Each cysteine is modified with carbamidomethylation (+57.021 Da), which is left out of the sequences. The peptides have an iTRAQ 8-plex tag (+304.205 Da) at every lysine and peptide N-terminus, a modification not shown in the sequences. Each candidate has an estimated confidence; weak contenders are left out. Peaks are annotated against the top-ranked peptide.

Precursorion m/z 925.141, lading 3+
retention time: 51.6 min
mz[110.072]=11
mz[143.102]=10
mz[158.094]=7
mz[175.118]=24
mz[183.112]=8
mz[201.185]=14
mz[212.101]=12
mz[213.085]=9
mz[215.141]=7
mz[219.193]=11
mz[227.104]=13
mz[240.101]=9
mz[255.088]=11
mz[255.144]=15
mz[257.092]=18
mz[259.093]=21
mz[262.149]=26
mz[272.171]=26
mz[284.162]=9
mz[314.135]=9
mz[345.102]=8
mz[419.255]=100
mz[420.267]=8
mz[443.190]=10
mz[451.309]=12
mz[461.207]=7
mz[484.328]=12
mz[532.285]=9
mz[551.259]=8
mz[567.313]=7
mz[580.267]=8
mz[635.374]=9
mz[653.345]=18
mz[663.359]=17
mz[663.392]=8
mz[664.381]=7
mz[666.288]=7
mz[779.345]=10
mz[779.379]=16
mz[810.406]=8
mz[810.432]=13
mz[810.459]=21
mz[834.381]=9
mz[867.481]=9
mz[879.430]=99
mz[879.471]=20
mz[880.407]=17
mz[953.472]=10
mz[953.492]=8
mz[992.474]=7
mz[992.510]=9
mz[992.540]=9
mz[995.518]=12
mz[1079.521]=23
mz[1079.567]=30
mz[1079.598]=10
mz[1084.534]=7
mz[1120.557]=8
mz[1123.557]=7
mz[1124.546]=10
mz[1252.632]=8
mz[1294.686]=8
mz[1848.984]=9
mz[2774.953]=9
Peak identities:
| m/z | ion |
|---|---|
| 175.118 | y1 |
| 272.171 | y2 |
| 653.345 | y5 |
| 879.430 | y7 |
| 992.510 | y8 |
| 1079.567 | y9 |
| 419.255 | b1 |
| 810.432 | b4 |
| 867.481 | b5 |
| 995.518 | b6 |
| 1124.546 | b7 |
| 1252.632 | b8 |
| 158.094 | y1-17 |
| 255.144 | y2-17 |
| 1120.557 | y19-18(2+) |
| 635.374 | a3 |
| 227.104 | internal-PE |
| 314.135 | internal-PES |
| 443.190 | internal-GQEQ |
Proposed sequence: NPFFGQEQVETISIPESFFPR
Conf.: 0.99
Elemental formula: C122[13C]7H189N30[15N]O37
Calculated monoisotopic mass: 2772.4066 Da
Explained intensity: 46%
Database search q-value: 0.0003
Organism: Felis catus
Neutral mass: 2772.401 Da

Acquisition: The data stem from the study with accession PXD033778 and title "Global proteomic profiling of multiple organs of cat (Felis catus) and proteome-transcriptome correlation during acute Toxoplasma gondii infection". Material from Felis catus was analysed. Conditions of this sample: time: 7 days post-infection. Proteins were cut into peptides with trypsin. MS used: TripleTOF 5600.